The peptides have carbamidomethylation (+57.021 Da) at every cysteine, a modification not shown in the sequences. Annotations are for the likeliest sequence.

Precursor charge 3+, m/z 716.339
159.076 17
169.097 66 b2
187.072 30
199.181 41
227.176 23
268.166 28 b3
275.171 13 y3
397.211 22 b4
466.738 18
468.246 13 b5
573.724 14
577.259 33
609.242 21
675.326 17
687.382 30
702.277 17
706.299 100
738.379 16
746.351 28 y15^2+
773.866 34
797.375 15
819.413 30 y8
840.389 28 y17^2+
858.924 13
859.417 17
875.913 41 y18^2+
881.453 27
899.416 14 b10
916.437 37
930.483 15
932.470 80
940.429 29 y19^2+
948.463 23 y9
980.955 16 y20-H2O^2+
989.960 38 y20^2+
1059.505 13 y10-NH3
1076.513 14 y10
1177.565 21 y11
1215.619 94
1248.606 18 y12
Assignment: PAVEASTGGEATQETGKEEAGK (near certain, 99%)
Chemical formula: C87H143N25O38
Protein: 182 kDa tankyrase-1-binding protein (TNKS1BP1, Q9C0C2)
Protein positions: 103-124
Measured neutral mass: 2145.995 Da
Residues whose order the peaks leave open: P1-A2, S6-T7, G8-E10, T15-E19, A20-K22

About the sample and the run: The sample was sourced from Homo sapiens. Conditions of this sample: run type: fraction series; strain: MHCC97H; material: cells; health: hepatocellular carcinoma; method: Q Exactive, data-dependent LC-MS/MS; fraction: fraction 14. Peptides were fragmented with HCD.